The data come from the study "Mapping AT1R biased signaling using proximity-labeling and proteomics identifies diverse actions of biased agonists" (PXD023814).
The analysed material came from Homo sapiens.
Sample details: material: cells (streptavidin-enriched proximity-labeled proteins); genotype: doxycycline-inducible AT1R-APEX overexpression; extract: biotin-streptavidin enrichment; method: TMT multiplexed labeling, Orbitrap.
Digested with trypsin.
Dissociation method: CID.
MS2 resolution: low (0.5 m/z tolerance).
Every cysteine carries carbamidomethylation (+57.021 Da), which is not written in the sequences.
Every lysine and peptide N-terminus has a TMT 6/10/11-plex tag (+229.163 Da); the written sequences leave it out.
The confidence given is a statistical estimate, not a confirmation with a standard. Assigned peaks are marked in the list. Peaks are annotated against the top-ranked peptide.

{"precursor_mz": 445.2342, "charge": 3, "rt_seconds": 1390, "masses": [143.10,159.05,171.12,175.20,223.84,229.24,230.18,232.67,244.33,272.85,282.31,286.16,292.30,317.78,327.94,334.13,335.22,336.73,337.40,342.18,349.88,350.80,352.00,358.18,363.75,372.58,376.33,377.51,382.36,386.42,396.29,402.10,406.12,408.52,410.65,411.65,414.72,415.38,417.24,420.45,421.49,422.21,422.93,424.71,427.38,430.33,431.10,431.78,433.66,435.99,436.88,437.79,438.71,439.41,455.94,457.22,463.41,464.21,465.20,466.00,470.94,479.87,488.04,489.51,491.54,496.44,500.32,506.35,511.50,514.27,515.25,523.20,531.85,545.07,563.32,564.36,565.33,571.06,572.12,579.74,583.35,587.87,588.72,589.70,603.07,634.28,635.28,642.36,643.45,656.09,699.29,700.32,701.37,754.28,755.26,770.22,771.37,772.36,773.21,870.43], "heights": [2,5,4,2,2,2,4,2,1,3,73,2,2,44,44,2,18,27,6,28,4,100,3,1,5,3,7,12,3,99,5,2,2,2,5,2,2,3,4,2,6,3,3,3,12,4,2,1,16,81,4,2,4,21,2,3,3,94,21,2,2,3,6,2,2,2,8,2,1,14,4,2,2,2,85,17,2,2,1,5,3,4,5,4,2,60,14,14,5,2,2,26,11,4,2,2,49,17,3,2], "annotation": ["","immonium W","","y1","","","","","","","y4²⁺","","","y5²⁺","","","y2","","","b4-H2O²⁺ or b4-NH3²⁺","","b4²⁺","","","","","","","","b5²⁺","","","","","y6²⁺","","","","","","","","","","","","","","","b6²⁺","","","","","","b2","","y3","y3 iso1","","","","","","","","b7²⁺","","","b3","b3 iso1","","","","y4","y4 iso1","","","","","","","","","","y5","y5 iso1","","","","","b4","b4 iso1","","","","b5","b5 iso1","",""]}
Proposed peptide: INGWAVECR
Probability correct: 99%
Mods: only the fixed ones
Formula: C55[13C]4H93N16[15N]O16S
Monoisotopic mass: 1332.6811 Da
Precursor mass error: -0.3 ppm
Explained intensity: 72%
Neutral mass: 1332.681 Da
Stretches of unproven order: I1-N2